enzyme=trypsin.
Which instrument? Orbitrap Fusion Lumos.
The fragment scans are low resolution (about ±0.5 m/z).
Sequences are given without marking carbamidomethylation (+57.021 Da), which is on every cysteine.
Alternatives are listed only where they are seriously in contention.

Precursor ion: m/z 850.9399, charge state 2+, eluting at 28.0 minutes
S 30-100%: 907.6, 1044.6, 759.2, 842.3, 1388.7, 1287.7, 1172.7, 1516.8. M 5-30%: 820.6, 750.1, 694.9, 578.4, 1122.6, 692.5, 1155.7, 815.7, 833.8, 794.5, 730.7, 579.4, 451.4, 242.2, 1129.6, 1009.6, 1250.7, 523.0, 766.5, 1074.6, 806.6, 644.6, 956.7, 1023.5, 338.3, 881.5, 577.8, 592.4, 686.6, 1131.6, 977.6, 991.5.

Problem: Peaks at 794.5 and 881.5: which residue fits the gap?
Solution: The two peaks differ by 87.0; this matches serine (S), residue mass 87.0.

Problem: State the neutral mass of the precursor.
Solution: A neutral mass of 1699.865 Da follows from (m/z − 1.00728) × 2.

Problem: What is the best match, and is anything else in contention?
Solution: ALGATDQHSQLQLYR
Chance of being right: 0.99
Runners-up: nothing close

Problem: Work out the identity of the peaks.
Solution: 242.2: b3, 338.3: y2, 451.4: y3, 523.0: y8^2, 579.4: y4, 644.6: y10^2, 692.5: y5, 694.9: y11^2, 730.7: y12^2, 750.1: y13-H2O^2, 759.2: y13^2, 766.5: a8, 794.5: b8, 806.6: y14-H2O^2, 815.7: y14^2, 820.6: y6, 842.3: p-H2O^2, 881.5: b9, 907.6: y7, 991.5: b10-H2O, 1009.6: b10, 1044.6: y8, 1122.6: b11, 1155.7: y9-NH3, 1172.7: y9, 1250.7: b12, 1287.7: y10, 1388.7: y11, 1516.8: y13

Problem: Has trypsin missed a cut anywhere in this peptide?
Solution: Missed cleavages: none.

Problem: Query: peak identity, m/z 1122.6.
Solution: m/z: 1122.6 | Ion: b11 | Description: the first 11 residues (ALGATDQHSQL), charge 1+

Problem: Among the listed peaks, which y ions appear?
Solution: y2, y3, y4, y5, y6, y7, y8, y9, y10, y11, y12, y13 and y14.